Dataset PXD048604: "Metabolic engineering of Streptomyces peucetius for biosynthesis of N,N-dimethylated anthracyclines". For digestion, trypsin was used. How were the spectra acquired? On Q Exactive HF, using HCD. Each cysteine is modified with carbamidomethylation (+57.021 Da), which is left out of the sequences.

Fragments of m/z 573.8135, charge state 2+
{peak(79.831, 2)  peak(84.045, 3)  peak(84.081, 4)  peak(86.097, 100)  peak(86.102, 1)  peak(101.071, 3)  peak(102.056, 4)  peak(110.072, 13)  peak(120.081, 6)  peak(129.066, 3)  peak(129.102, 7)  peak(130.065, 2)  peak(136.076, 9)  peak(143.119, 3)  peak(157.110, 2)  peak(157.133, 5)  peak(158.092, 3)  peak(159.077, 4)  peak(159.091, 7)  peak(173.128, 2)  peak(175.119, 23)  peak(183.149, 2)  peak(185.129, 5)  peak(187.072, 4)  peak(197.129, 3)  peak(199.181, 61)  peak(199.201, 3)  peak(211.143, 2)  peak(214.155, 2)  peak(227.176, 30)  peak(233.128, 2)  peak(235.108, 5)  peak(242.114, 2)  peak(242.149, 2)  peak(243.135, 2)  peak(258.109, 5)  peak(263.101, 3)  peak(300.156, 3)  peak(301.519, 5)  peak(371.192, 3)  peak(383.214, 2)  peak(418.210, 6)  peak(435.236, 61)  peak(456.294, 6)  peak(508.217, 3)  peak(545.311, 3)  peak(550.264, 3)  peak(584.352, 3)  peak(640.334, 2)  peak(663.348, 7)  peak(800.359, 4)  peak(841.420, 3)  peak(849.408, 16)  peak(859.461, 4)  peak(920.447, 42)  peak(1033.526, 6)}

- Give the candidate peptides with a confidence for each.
  ILAGELDPYR, high

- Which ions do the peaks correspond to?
  - y1, 175.12
- y3, 435.24
- y4, 550.26
- y5, 663.35
- y7, 849.41
- y8, 920.45
- y9, 1033.53
- b2, 227.18
- y1-H2O, 157.11
- y1-NH3, 158.09
- y3-NH3, 418.21
- a2, 199.18
- int(AG-CO), 101.07
- int(AG), 129.07
- int(LA-CO), 157.13
- int(GE-CO), 159.08
- int(LA), 185.13
- int(GE), 187.07
- int(LAG), 242.15
- int(EL), 243.14
- int(AGE), 258.11
- int(GEL), 300.16
- int(LAGE), 371.19
- E-H2O immonium, 84.05
- L/I immonium, 86.10
- E immonium, 102.06
- Y immonium, 136.08

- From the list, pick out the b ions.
  b2.

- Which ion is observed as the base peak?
  Ion: L/I immonium. m/z: 86.097. Corresponds to the immonium ion of leucine or isoleucine.

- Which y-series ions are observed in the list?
  y1, y3, y4, y5, y7, y8 and y9.